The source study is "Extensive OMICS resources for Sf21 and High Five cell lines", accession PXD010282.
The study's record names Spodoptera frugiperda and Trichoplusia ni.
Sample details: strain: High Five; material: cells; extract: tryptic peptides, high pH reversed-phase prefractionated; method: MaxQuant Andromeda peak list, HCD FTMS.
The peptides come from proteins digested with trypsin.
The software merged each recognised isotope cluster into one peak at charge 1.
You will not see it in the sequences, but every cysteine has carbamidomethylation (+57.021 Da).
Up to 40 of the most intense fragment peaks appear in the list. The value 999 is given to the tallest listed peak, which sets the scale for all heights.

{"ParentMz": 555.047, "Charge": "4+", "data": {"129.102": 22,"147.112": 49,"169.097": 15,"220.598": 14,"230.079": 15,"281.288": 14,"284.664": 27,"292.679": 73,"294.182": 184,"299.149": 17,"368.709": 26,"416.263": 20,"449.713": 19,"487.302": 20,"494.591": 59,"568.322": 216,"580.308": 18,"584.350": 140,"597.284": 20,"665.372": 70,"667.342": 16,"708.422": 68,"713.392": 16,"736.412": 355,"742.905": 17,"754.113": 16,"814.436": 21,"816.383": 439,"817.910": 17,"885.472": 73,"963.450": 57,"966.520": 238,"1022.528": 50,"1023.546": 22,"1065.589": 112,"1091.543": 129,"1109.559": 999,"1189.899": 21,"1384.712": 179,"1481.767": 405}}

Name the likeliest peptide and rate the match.
GSVRPAPAPPQHHATEPAAVAR
Confidence: very strong, 99%

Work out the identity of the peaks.
169.097 = internal PA, 284.664 = b6++, 292.679 = y6++, 368.709 = b8++, 416.263 = y4+, 487.302 = y5+, 494.591 = y14+++, 568.322 = b6+, 580.308 = y11++, 584.350 = y6+, 665.372 = b7+, 713.392 = y7+, 736.412 = b8+, 814.436 = y8+, 885.472 = y9+, 1022.528 = y10+, 1384.712 = y13+, 1481.767 = y14+